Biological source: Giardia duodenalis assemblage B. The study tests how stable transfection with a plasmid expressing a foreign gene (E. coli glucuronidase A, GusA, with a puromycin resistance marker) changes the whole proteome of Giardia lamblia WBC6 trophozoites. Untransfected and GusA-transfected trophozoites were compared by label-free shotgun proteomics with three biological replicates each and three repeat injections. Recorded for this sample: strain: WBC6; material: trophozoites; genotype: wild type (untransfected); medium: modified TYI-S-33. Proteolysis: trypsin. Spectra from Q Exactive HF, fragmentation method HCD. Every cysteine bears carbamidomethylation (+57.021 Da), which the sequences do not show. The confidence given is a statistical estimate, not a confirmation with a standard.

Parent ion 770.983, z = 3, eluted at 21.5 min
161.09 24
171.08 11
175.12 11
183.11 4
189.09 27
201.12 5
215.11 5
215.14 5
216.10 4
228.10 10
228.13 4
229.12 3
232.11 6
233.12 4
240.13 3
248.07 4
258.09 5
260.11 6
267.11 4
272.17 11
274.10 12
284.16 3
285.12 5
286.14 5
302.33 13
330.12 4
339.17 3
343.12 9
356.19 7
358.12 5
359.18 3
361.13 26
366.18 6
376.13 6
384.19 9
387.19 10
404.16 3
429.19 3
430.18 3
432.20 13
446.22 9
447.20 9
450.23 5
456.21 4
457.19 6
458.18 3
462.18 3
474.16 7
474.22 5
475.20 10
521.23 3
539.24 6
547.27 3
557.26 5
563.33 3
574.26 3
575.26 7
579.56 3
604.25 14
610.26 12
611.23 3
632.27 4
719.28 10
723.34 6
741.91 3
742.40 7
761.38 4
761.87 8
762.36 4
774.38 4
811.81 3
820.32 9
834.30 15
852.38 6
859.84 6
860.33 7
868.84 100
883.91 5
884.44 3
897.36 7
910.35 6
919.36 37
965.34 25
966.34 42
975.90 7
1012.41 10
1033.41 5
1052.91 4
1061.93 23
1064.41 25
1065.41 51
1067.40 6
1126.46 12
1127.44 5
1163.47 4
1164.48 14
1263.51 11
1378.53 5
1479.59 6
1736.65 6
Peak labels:
868.84,y14^2
919.36,y15^2
189.09,b2
361.13,b4
161.09,a2
1061.93,y18^2
610.26,y5
274.10,int. TGD
1126.46,y9
1263.51,y10
171.08,b2-H2O
175.12,y1
387.19,int. TGDI
1012.41,y8
228.10,b3-H2O
343.12,b4-H2O
446.22,a5
820.32,y13^2
575.26,b6
975.90,y16^2
860.33,y14-NH3^2
474.16,int. PCTD
1479.59,y12
910.35,y15-H2O^2
852.38,y7
1736.65,y14
859.84,y14-H2O^2
723.34,y6
474.22,b5
557.26,b6-H2O
1378.53,y11
201.12,int. DI-CO
215.14,int. IT
258.09,int. PC
1033.41,y17^2
286.14,int. GDI
450.23,y4
456.21,b5-H2O
1052.91,y18-H2O^2
248.07,int. CS
632.27,y10^2
229.12,int. DI
811.81,y13-NH3^2
ID: STGDITPCTDHNCEICSTSR 99%
Modifications: only the fixed ones
Theoretical neutral mass: 2309.9311 Da
Share of listed intensity explained: 52%
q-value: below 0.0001
Observed mass: 2309.927 Da
Probably co-isolated: AGSCVVMDDGDCPR, 2+, precursor 769.80. Ions: b3 216.10, y2 272.17, b4 376.13, y3 432.20, b5 475.20, b6 574.26, y5 604.25, y6 719.28, y7 834.30, y8 965.34, y9 1064.41